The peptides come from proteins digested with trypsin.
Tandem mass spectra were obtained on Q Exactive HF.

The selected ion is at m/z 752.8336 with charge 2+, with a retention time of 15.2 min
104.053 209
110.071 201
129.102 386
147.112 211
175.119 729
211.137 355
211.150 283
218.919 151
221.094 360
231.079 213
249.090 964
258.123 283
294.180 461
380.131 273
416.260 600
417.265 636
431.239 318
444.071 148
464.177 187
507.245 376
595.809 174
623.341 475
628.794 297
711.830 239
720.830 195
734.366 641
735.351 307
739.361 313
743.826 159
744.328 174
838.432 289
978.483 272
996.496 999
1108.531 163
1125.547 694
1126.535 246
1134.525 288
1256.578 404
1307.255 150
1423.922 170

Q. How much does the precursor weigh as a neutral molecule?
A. The value is 1503.653 Da, the product of (m/z − 1.00728) and 2.

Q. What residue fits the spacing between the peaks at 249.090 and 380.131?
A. The gap amounts to 131.041; the matching residue is methionine (M) at residue mass 131.040.

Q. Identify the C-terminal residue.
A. K, lysine.

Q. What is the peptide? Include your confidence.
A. M[Oxidation]TMEGTVNGHHFK (confidence 0.99)

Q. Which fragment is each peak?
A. 147.112 (y1+), 294.180 (y2+), 431.239 (y3+), 739.361 (y6+), 838.432 (y7+), 996.496 (y9+), 1125.547 (y10+), 1256.578 (y11+), 628.794 (y11++), 249.090 (b2+), 380.131 (b3+), 129.102 (y1-H2O+), 978.483 (y9-H2O+), 231.079 (b2-H2O+), 221.094 (a2+), 743.826 (prec-H2O++), 744.328 (prec-NH3++), 104.053 (Imm-M), 110.071 (Imm-H)

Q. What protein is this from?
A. GFP-like non-fluorescent chromoprotein FP595 (LOC116302120, A0A6P8ILA5, Actinia tenebrosa), residues 13 to 25; number of other genes with the same peptide: 5.

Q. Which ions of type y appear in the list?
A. y1, y2, y3, y6, y7, y9, y10 and y11.

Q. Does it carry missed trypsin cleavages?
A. No site was missed.

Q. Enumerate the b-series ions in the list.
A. b2 and b3.